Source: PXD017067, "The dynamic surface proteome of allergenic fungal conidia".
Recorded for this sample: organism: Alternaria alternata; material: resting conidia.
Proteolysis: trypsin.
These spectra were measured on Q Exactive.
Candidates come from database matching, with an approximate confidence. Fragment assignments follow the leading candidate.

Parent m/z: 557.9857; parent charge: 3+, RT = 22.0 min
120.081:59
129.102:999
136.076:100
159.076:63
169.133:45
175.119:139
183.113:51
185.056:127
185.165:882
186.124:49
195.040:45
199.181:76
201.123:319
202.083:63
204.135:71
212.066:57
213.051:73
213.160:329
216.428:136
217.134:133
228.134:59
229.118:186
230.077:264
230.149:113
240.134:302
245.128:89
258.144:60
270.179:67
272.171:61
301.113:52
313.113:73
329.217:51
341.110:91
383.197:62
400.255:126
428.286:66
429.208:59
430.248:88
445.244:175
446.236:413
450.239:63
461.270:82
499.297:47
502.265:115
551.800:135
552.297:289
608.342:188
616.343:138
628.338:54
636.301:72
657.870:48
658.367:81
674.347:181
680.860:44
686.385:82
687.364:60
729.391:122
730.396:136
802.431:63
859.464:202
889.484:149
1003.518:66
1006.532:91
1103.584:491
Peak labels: 175.12 y1 +R | 446.24 y4 +PSS | 674.35 y6 +DL | 859.46 y8 +GK | 1006.53 y9 +F | 1103.58 y10 +P | 552.30 y10^2+ | 616.34 y11^2+ +K | 680.86 y12^2+ +E | 730.40 y13^2+ +V | 213.16 b2 +VI | 245.13 y2-NH3 | 429.21 y4-NH3 | 185.17 a2 | 430.25 internal KPFG | 502.27 internal EKPF | 120.08 immonium F
Putative peptide: VIVEKPFGKDLPSSR (confidence 0.99)
Calculated monoisotopic mass: 1670.9356 Da; Precursor mass error: -0.2 ppm; Matched intensity: 40%; Cleavages seen: 9 of 14; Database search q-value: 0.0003; Order taken from the database: V1-I2, G8-K9, D10-L11, P12-S14